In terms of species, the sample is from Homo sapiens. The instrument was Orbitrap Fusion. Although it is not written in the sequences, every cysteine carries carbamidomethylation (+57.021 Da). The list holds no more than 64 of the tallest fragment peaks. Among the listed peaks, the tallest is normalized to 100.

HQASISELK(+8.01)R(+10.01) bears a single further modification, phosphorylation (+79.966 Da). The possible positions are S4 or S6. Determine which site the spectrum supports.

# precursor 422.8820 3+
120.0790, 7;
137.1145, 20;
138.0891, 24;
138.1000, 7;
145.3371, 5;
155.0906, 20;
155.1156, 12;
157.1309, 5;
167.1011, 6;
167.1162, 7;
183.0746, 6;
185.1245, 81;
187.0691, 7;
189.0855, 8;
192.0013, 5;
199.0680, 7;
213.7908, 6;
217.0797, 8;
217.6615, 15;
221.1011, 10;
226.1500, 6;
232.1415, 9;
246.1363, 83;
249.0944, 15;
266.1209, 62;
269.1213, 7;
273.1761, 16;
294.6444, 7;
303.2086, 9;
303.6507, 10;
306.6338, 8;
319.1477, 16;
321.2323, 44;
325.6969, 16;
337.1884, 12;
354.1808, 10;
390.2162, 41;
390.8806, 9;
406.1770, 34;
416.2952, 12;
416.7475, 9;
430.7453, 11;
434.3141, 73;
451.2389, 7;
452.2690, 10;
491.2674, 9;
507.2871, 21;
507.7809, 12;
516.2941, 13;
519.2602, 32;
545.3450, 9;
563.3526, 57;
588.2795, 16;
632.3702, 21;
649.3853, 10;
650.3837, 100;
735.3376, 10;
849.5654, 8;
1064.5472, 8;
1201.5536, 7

The signal assigned to y5^2 at 325.6969 and y5 at 650.3837 is compatible with S4 and not with S6. HQAS(+79.97)ISELK(+8.01)R(+10.01), with S4 as the site.

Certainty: firm, 99%
Fragment matches: 650.38: y5 | 185.12: y1 | 434.31: y3 | 266.12: b2 | 563.35: y4 | 321.23: y2 | 390.22: parent-H3PO4^3 | 406.18: b4-H3PO4 | 519.26: b5-H3PO4 | 632.37: y5-H2O | 325.70: y5^2 | 319.15: b3-H2O | 273.18: y4-H2O^2 | 249.09: b2-NH3 | 217.66: y3^2 | 516.29: y9-H3PO4^2 | 735.34: b7-H3PO4 | 303.65: b6-H3PO4^2 | 452.27: y8-H3PO4^2 | 545.35: y4-H2O | 416.75: y7-H3PO4^2 | 217.08: int SE | 189.09: int SE-CO | 167.12: y1-H2O | 199.07: int SE-H2O